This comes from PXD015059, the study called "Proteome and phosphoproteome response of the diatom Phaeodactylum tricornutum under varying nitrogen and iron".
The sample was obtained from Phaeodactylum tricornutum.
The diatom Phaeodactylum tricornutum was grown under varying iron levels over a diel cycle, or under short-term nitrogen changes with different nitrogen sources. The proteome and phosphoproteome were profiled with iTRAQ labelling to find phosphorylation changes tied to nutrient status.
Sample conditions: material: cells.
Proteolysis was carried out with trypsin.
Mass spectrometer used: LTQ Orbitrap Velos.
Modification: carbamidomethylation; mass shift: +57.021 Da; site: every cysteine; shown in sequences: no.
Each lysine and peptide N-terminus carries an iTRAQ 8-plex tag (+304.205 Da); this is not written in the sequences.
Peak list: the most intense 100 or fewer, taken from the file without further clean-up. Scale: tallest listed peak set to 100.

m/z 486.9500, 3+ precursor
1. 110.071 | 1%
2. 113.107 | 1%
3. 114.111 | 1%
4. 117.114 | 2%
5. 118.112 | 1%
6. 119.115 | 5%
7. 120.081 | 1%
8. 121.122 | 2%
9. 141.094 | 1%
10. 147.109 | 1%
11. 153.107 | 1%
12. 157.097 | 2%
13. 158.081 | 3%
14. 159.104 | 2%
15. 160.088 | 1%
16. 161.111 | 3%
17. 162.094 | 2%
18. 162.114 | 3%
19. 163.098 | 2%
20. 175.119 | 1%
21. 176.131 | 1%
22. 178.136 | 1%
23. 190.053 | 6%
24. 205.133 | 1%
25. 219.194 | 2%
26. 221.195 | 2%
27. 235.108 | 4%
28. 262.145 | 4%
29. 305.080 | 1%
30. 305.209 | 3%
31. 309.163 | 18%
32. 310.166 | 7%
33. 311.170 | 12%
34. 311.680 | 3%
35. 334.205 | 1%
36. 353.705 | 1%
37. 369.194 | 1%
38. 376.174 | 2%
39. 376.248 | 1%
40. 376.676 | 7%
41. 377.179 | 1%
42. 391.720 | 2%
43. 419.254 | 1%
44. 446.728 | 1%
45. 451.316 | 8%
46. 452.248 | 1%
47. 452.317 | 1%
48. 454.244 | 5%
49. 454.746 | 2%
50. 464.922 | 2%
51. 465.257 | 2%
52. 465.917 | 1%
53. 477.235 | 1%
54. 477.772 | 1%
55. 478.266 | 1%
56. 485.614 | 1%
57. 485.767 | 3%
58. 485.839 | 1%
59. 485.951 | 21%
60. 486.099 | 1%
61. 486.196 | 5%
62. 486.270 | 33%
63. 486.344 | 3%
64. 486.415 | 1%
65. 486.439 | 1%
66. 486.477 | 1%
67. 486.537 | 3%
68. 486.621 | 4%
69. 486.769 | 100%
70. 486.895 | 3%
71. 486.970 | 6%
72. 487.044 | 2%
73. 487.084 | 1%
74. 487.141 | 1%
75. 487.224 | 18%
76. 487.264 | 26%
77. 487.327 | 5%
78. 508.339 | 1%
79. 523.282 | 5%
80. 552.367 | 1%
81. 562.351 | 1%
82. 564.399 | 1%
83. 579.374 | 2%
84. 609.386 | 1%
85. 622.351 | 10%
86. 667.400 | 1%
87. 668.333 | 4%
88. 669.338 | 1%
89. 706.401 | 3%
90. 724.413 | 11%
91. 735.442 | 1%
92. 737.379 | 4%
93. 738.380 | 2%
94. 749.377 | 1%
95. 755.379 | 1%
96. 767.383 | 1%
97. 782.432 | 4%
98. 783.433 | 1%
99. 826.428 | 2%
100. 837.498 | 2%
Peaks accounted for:
113.107 reporter ion
114.111 reporter ion
117.114 reporter ion
118.112 reporter ion
119.115 reporter ion
121.122 reporter ion
353.705 y4-H2O++
376.248 b1
419.254 y5++
451.316 y1
452.317 y1 iso1
523.282 b2
552.367 y2
609.386 y3
622.351 b3
706.401 y4-H2O
724.413 y4
735.442 b4
837.498 y5
Ranked matches:
1) AM[Oxidation]VLN[Deamidated]GTK (very strong, 99%)
Mass error: -6.3 ppm
Matched intensity: 13%
Backbone bonds with an ion: 7 of 7
From protein: Uncharacterized protein (PTTT1_LOCUS12726, A0A8J9S1X8)
Location: 135-142
Protein's organism: Phaeodactylum tricornutum